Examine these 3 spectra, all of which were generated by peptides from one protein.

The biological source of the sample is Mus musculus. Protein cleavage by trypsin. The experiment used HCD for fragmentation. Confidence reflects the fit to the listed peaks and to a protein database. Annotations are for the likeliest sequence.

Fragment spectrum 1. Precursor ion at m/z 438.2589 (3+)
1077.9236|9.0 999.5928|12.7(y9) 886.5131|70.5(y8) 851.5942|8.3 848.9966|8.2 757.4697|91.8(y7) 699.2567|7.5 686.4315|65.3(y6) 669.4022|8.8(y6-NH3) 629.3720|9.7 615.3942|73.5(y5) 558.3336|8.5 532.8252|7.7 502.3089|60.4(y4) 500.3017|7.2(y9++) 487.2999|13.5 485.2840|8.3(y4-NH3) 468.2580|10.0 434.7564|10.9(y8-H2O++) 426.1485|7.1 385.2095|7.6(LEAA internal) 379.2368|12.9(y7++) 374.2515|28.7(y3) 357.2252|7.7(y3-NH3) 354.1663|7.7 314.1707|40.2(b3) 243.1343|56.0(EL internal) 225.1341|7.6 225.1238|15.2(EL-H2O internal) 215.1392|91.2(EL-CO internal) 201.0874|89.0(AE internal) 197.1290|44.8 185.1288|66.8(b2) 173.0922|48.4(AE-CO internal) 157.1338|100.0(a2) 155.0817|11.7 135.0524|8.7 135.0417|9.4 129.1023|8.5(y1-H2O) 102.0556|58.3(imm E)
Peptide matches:
#1 LAELEAALQRAK (very high, 99%)

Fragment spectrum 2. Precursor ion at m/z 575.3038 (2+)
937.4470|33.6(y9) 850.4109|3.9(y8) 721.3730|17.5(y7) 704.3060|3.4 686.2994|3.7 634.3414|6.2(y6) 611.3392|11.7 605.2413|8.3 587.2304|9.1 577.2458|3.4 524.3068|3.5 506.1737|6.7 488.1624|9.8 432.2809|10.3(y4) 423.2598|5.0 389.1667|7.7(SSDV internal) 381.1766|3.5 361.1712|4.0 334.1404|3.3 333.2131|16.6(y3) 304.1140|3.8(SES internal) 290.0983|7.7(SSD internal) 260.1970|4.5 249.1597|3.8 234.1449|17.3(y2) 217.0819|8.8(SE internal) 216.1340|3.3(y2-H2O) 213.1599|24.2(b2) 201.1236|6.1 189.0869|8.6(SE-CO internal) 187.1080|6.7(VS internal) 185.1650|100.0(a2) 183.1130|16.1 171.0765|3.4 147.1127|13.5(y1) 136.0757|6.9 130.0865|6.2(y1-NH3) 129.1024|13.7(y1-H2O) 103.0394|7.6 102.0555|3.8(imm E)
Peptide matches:
#1 LVSESSDVVSK (very high, 99%)

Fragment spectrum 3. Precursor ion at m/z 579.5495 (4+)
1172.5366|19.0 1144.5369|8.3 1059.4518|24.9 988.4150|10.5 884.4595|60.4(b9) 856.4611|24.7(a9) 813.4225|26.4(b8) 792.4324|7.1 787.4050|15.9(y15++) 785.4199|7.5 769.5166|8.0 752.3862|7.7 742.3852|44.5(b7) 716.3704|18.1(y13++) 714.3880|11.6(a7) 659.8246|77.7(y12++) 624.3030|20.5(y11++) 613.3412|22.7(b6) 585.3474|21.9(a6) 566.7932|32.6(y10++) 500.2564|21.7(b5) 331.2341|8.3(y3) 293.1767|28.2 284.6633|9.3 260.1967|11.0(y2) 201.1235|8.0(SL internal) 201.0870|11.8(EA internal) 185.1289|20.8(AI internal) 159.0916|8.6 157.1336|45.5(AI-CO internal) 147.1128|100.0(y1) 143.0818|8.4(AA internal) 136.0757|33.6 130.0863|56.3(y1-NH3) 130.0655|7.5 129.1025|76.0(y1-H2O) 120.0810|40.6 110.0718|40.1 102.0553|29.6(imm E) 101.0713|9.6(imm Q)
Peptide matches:
#1 GQRASLEAAIADAEQRGEMAIK (very high, 99%)

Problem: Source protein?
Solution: Keratin, type II cytoskeletal 8 (Krt8, P11679).

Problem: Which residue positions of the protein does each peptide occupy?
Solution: GQRASLEAAIADAEQRGEMAIK (332-353), LAELEAALQRAK (359-370), LVSESSDVVSK (480-490).

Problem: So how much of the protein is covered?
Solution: The sequence coverage is 45 of 490 residues, equal to 9%.